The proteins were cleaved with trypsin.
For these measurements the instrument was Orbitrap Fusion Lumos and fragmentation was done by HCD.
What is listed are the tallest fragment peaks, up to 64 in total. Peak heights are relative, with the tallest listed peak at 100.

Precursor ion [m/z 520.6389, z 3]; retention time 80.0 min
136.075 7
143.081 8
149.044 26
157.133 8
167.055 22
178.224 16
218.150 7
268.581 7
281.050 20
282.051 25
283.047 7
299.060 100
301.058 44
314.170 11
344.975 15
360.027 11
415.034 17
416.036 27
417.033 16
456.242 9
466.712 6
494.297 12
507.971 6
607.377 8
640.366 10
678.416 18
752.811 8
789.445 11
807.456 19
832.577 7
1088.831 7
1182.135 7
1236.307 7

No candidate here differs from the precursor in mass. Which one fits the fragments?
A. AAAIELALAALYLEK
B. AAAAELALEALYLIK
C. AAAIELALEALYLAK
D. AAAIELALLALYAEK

Option C.

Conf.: near certain
Interpreted peaks: 218.150 (y2), 494.297 (y4), 607.377 (y5), 678.416 (y6), 807.456 (y7), 143.081 (b2), 456.242 (b5), 640.366 (b7), 789.445 (y7-H2O), 314.170 (int AIE), 136.075 (Imm-Y)